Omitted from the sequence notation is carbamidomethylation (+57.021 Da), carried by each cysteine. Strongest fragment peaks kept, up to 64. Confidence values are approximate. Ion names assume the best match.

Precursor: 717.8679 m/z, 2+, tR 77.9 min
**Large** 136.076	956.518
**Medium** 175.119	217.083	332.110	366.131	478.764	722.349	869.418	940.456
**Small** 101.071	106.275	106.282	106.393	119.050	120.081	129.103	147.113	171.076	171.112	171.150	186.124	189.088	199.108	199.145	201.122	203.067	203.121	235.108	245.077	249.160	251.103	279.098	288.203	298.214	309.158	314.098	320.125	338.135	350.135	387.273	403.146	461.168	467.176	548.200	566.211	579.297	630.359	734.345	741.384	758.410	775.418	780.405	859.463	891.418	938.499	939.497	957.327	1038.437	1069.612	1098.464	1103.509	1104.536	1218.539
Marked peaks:
175.12	y1+
288.20	y2+
387.27	y3+
630.36	y5+
859.46	y7+
956.52	y8+
478.76	y8++
1069.61	y9+
203.07	b2+
366.13	b3+
741.38	y6-NH3+
939.50	y8-NH3+
338.14	a3+
171.11	internal PT-CO
199.11	internal PT
251.10	internal DY-CO
279.10	internal DY
101.07	immonium Q
136.08	immonium Y
Possible sequences:
1. SDYIPTQQDVLR | 99%
Chemical formula: C62H99N17O22; Precursor mass error: +4.3 ppm; Explained intensity: 59%; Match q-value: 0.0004; Protein: Guanine nucleotide-binding protein G(i) subunit alpha-2 (Gnai2, P08752); Protein positions: 166-177; Neutral mass: 1433.721 Da; Residues whose order the peaks leave open: S1-D2, T6-Q7, Q8-D9

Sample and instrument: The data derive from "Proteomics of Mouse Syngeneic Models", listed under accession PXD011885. Sample organism: Mus musculus. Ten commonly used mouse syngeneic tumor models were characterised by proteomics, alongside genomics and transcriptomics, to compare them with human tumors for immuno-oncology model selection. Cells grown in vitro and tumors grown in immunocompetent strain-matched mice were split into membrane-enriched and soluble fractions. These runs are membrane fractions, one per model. The digestion used trypsin. Instrument used: Q Exactive. Fragmentation used: HCD.